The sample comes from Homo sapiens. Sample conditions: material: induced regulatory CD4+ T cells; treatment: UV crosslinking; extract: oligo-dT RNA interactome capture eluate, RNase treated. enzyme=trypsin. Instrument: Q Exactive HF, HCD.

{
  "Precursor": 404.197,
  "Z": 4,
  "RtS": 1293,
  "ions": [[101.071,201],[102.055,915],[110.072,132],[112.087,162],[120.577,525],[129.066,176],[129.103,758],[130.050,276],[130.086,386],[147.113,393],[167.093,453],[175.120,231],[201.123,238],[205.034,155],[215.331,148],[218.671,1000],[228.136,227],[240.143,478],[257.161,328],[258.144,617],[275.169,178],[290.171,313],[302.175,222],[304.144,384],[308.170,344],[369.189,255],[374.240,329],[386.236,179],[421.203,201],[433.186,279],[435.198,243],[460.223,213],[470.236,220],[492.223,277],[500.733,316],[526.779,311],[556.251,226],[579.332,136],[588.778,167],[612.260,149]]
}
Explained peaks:
| m/z | ion |
|---|---|
| 147.11 | y1 |
| 275.17 | y2 |
| 374.24 | y3 |
| 470.24 | y7++ |
| 526.78 | y8++ |
| 304.14 | b2 |
| 433.19 | b3 |
| 435.20 | b6++ |
| 492.22 | b7++ |
| 556.25 | b8++ |
| 129.10 | y1-H2O |
| 130.09 | y1-NH3 |
| 257.16 | y2-H2O |
| 258.14 | y2-NH3 |
| 240.14 | b2-CH4SO |
| 369.19 | b3-CH4SO |
| 612.26 | b9-NH3++ |
| 101.07 | Q immonium |
| 102.06 | E immonium |
| 110.07 | H immonium |
| 112.09 | R-NH3 immonium |
Plausible peptides:
1. RM[+15.9949]EELH[+57.0215]NQEVQK, probable, 85%
Theoretical neutral mass: 1612.7628 Da; Explained intensity: 57%; Protein's organism: Homo sapiens; Observed mass: 1612.759 Da; Residues the ladder does not order: R1-M2